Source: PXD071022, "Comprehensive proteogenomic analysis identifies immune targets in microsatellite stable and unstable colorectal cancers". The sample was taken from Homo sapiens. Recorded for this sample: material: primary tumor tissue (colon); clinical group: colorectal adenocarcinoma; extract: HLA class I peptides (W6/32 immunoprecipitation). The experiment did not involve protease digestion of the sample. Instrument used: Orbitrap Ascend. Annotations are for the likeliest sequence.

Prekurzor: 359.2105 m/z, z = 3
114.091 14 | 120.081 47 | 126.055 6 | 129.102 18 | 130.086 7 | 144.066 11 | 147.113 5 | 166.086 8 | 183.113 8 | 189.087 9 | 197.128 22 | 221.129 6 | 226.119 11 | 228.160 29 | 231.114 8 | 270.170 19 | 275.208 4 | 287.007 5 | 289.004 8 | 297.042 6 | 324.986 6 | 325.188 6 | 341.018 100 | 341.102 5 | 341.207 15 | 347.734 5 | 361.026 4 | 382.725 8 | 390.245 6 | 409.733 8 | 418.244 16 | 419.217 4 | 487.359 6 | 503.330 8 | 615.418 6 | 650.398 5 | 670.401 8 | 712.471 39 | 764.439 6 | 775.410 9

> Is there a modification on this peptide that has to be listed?
No, nothing to report.

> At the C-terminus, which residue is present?
Lysine, written K.

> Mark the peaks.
{"120.081": "imm F", "129.102": "y1-18", "130.086": "y1-17", "147.113": "y1", "189.087": "a2", "275.208": "y2", "325.188": "int PQV", "487.359": "y4", "615.418": "y5", "712.471": "y6"}

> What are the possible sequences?
DTFPQVLKK (confidence 0.99)

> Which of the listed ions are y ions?
y1, y2, y4, y5 and y6.

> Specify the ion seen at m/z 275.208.
The signal at m/z 275.208 corresponds to y2, namely the last 2 residues (KK), charge 1+.

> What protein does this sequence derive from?
3'-5' exoribonuclease 1 (ERI1, Q8IV48), residues 201 to 209.

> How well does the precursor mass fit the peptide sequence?
The expected m/z is 359.2097, making the error +2.2 ppm.